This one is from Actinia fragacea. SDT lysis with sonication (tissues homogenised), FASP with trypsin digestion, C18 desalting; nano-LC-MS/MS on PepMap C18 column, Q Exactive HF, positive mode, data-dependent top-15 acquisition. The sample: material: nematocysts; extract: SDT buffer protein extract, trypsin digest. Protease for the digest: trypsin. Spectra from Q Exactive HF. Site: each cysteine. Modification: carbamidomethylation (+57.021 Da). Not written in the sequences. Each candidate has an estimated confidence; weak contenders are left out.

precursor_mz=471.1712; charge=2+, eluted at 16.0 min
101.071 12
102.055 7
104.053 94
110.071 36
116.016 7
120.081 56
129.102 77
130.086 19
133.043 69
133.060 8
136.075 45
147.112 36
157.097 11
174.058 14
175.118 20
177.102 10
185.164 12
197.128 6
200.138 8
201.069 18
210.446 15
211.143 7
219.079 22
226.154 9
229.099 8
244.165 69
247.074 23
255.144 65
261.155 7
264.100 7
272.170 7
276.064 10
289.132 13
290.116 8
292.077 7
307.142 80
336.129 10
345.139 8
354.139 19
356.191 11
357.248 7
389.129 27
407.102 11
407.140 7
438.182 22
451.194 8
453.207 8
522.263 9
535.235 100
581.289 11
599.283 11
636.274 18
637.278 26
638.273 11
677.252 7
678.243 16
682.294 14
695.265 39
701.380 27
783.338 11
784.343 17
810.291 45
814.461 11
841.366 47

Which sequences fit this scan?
{"MDCPMCK": "near certain, 99%"}

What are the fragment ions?
104.053 [imm. M]; 129.102 [y_1-18]; 130.086 [y_1-17]; 133.043 [imm. C(cam)]; 147.112 [y_1]; 219.079 [a_2]; 247.074 [b_2]; 289.132 [y_2-18]; 290.116 [y_2-17]; 307.142 [y_2]; 389.129 [internal CPM]; 407.102 [b_3]; 438.182 [y_3]; 535.235 [y_4]; 678.243 [y_5-17]; 695.265 [y_5]; 810.291 [y_6]

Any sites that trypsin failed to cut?
No, none.